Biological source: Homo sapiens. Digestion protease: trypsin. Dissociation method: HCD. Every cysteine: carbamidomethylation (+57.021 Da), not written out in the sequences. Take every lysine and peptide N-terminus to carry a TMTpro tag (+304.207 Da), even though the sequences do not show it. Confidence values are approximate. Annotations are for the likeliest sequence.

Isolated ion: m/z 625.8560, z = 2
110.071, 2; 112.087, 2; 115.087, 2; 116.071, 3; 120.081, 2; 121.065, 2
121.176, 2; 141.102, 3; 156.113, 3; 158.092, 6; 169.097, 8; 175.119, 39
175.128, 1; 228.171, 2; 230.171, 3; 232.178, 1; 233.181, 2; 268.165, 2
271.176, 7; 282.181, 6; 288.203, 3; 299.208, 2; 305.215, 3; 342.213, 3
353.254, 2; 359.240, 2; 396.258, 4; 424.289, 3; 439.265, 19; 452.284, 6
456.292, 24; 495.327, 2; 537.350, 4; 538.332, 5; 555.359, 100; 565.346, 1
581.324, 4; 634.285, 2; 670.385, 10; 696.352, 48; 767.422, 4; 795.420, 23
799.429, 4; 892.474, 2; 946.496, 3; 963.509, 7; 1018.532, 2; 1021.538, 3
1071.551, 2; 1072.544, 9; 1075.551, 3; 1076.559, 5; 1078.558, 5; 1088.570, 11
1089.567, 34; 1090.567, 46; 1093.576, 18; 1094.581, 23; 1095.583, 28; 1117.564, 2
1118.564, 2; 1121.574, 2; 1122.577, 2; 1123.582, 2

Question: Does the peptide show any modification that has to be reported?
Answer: No.

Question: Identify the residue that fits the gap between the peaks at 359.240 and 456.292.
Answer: Observed difference: 97.052. Matching residue: proline (P). Residue mass: 97.053.

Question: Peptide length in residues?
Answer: Number of residues: 8.

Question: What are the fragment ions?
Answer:
112.087 imm. R-17
120.081 imm. F
141.102 int PA-28
158.092 y1-17
169.097 int PA
175.119 y1
268.165 int VPA
271.176 y2-17
282.181 int PAL
288.203 y2
305.215 cleaved tag
342.213 y3-17
359.240 y3
424.289 a1
439.265 y4-17
452.284 b1
456.292 y4
538.332 y5-17
555.359 y5
581.324 b2
670.385 y6
696.352 b3
767.422 a4
795.420 b4
799.429 y7
892.474 b5
963.509 b6

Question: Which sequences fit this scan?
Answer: FEDVPALR
Reliability: 99%